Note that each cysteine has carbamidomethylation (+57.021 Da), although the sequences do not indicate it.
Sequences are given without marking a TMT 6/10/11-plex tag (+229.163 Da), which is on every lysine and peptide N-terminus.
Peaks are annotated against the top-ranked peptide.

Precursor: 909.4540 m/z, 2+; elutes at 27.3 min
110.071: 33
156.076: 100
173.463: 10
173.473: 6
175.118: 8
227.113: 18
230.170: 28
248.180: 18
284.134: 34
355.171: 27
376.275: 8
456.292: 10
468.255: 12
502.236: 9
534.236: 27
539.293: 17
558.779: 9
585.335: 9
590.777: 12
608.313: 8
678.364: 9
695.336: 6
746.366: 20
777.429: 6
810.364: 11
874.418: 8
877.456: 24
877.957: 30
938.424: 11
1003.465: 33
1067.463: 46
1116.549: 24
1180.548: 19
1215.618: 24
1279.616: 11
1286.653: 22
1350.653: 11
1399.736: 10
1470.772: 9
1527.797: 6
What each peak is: 156.076 y1 +H | 227.113 y2 +A | 284.134 y3 +G | 355.171 y4 +A | 468.255 y5 +L | 539.293 y6 +A | 695.336 b4 | 810.364 b5 +D | 938.424 b6 +Q | 1067.463 b7 +E | 1180.548 b8 +I | 1279.616 b9 +V | 1350.653 b10 +A | 746.366 b5-CH4SO | 874.418 b6-CH4SO | 1003.465 b7-CH4SO | 1116.549 b8-CH4SO | 1215.618 b9-CH4SO | 1286.653 b10-CH4SO | 1399.736 b11-CH4SO | 1470.772 b12-CH4SO | 1527.797 b13-CH4SO | 877.456 precursor-CH4SO++ | 110.071 imm H | 230.170 whole tag | 877.957 precursor-CH4SO++ M+1
Assignment: M(+15.99)GFNDQEIVALAGAH
Confidence: 99%
Could also be: -
Matched intensity: 80%
Cleavages seen: 11 of 14
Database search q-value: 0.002
Protein match: Peroxidase (CTHT_0054130, G0SBM7)
Location: 225-239
Order not shown by the fragments: M1-N4

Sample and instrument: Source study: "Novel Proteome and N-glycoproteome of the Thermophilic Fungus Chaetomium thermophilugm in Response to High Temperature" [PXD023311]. The origin of the sample is Thermochaetoides thermophila. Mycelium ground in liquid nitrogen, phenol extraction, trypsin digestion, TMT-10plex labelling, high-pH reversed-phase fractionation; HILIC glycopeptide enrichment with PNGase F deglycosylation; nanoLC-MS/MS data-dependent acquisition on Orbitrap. Conditions of this sample: strain: CGMCC 3.17990; material: mycelium; medium: CCM medium; time: 3 days growth; temperature: 30, 50 and 55 °C mixed in one TMT set; fraction: 12. Digested with trypsin. Instrument: Q Exactive Plus; fragmentation: HCD.